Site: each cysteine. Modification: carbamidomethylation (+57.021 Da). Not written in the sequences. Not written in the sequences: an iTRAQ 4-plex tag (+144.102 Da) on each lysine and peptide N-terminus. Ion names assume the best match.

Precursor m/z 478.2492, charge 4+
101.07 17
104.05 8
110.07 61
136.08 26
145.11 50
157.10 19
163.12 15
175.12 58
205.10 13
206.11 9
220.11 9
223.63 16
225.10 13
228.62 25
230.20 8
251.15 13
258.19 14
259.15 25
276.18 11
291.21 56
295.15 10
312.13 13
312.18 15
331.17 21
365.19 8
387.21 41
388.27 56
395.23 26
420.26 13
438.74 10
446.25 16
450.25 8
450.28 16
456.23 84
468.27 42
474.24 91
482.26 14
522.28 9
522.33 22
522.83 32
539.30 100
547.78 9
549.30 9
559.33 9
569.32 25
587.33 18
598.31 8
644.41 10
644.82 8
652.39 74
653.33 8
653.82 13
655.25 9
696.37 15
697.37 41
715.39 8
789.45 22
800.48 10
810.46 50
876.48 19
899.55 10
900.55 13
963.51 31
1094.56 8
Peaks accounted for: 175.12 is y(1) | 312.18 is y(2) | 468.27 is y(4) | 539.30 is y(5) | 652.39 is y(6) | 789.45 is y(7) | 395.23 is y(7)^2+ | 876.48 is y(8) | 438.74 is y(8)^2+ | 963.51 is y(9) | 482.26 is y(9)^2+ | 1094.56 is y(10) | 547.78 is y(10)^2+ | 598.31 is y(11)^2+ | 259.15 is b(1) | 387.21 is b(2) | 474.24 is b(3) | 587.33 is b(4) | 715.39 is b(5) | 295.15 is y(2)-NH3 | 522.28 is y(5)-NH3 | 653.33 is y(12)-H2O^2+ | 653.82 is y(12)-NH3^2+ | 456.23 is b(3)-H2O | 569.32 is b(4)-H2O | 697.37 is b(5)-H2O | 446.25 is a(3) | 559.33 is a(4) | 157.10 is internal GV | 225.10 is internal SH | 251.15 is internal HL | 312.13 is internal SSH | 365.19 is internal AGVH | 101.07 is Q immonium | 104.05 is M immonium | 110.07 is H immonium | 145.11 is cleaved tag
Possible peptides:
* NQSIQTMSSHLAGVHR (99%)
Precursor error: -1.7 ppm; Explained intensity: 67%; Protein: Isoform 7 of Septin-4 (Septin4, P28661-7); Position in protein: 131-146; Protein's organism: Mus musculus

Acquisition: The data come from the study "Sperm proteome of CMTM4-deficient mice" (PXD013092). Derived from Mus musculus. Recorded for this sample: material: sperm; itraq mix: Cmtm4 knockout and wild type. The protein sample was treated with trypsin for digestion. Acquisition instrument: Q Exactive.